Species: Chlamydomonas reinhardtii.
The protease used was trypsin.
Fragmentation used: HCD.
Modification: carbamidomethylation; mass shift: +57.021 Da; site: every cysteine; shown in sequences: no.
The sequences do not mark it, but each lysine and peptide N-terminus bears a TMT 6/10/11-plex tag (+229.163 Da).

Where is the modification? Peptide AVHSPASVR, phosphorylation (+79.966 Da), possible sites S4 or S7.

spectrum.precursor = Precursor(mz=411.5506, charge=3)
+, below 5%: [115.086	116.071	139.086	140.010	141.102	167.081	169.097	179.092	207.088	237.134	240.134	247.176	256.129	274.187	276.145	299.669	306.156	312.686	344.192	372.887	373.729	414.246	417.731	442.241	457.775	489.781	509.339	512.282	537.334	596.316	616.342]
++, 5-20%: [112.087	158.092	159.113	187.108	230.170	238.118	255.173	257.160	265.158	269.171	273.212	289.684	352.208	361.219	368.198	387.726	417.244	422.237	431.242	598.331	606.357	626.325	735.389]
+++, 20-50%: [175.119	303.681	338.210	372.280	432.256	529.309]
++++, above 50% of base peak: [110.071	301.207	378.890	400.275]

The modification is placed on S4, which gives AVHS[Phospho]PASVR. On the basis of y5++ at 265.158, y4 at 432.256 and y5 at 529.309, the site that fits is S4, not S7.

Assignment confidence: firm
Ions assigned: 110.071 (H immonium), 112.087 (R-NH3 immonium), 141.102 (int. PA-CO), 158.092 (y1-NH3), 159.113 (int. SV-CO), 169.097 (int. PA), 175.119 (y1), 187.108 (int. SV), 230.170 (whole tag), 237.134 (int. VH), 238.118 (int. PAS-H2O), 256.129 (int. PAS), 257.160 (y2-NH3), 265.158 (y5++), 269.171 (b3++), 273.212 (a1), 274.187 (y2), 299.669 (y6-H3PO4++), 301.207 (b1), 303.681 (b4-H3PO4++), 344.192 (y3-NH3), 352.208 (b5-H3PO4++), 361.219 (y3), 368.198 (y7-H3PO4++), 372.280 (a2), 378.890 (prec-H3PO4+++), 387.726 (b6-H3PO4++), 400.275 (b2), 414.246 (y4-H2O), 417.731 (y8-H3PO4++), 431.242 (b7-H3PO4++), 432.256 (y4), 509.339 (a3), 512.282 (y5-NH3), 529.309 (y5), 537.334 (b3), 598.331 (y6-H3PO4), 606.357 (b4-H3PO4), 735.389 (y7-H3PO4)